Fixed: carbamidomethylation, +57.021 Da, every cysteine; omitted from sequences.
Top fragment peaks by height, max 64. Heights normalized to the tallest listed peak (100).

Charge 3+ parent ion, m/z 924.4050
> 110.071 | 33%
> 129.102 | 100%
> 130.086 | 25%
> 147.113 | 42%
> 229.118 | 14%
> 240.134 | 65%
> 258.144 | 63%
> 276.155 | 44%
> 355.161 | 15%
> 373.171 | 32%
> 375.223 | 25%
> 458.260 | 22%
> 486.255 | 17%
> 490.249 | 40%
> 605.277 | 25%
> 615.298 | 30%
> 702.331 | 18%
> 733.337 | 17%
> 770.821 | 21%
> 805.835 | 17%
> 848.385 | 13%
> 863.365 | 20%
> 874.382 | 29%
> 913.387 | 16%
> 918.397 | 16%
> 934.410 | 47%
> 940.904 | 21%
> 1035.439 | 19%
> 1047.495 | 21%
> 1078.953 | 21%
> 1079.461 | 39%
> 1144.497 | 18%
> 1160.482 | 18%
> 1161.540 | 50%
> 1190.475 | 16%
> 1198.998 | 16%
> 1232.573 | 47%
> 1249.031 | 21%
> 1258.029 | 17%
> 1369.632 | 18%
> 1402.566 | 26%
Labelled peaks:
110.071	imm(H)
129.102	y1-H2O
130.086	y1-NH3
147.113	y1
229.118	DL internal
240.134	b2-H2O
258.144	b2
276.155	y2
355.161	b3-H2O
373.171	b3
375.223	y3
458.260	a4
486.255	b4
490.249	y4
605.277	y5
615.298	b5
702.331	b6
733.337	y6
805.835	b15++
874.382	b8
913.387	b9-H2O
918.397	parent-H2O+++
934.410	y8
940.904	y17-NH3++
1035.439	y19++
1047.495	y9
1078.953	y20++
1079.461	y20++ iso1
1161.540	y10
1190.475	b22-NH3++
1198.998	b22++
1232.573	y11
1249.031	y23-NH3++
1369.632	y12
1402.566	b13
Suggested sequence: KEDLESGDGNN(deam)NQHANLSNQDDVEK (tentative); KEDLESGDGN(deam)NNQHANLSNQDDVEK (doubtful); KEDLESGDGNNN(deam)QHANLSNQDDVEK (doubtful); KEDLESGDGNNNQ(deam)HANLSNQDDVEK (doubtful)
The site of the modification is ambiguous.
Protein match: Acrosomal protein KIAA1210 (KIAA1210, Q9ULL0); Species: Homo sapiens

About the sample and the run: Species of origin: Homo sapiens. Sample details: clinical group: histologically normal; time: adult; material: ovary; extract: SDS-PAGE gel protein fractionation; method: gel fractionation, LTQ Orbitrap Elite; fraction: 06. Digestion protease: trypsin. Fragmentation method: HCD.